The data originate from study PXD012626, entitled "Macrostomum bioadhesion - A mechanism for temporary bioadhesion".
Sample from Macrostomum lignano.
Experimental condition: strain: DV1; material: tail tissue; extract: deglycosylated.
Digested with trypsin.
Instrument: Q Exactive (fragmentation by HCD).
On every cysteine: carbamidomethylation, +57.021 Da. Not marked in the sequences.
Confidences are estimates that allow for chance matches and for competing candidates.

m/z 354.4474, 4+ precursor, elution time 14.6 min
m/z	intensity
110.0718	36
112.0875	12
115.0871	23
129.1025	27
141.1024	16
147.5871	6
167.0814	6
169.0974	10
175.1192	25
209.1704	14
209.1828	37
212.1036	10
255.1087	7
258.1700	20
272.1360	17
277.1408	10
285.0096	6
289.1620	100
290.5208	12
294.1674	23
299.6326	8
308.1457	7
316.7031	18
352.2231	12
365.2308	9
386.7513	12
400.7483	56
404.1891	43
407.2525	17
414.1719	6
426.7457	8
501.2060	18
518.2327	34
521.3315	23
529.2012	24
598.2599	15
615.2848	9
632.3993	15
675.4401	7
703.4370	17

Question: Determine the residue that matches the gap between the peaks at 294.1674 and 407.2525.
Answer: For a gap of 113.0851, the match is leucine or isoleucine (L/I), with residue mass 113.0841.

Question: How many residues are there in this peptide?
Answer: 12 amino acid residues.

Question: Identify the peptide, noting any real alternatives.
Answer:
1. HRIPKPAPNDNR, probability 0.99

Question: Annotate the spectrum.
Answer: 175.1192: y1; 289.1620: y2; 404.1891: y3; 518.2327: y4; 615.2848: y5; 308.1457: y5(2+); 294.1674: b2; 147.5871: b2(2+); 407.2525: b3; 632.3993: b5; 316.7031: b5(2+); 365.2308: b6(2+); 400.7483: b7(2+); 272.1360: y2-NH3; 501.2060: y4-NH3; 598.2599: y5-NH3; 299.6326: y5-NH3(2+); 277.1408: b2-NH3; 141.1024: PA-CO internal; 169.0974: PA internal; 212.1036: PN internal; 110.0718: imm(H); 112.0875: imm(R-NH3)

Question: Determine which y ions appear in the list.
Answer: y1, y2, y3, y4 and y5.

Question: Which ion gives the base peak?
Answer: m/z 289.1620, ion y2, the last 2 residues (NR), charge 1+.

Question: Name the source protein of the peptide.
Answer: EF-hand domain-containing family member C2 (BOX15_Mlig019958g2, A0A267FRT0), residues 134 to 145; it is shared, with other genes numbering 3.

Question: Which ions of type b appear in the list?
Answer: b2, b3, b5, b6 and b7.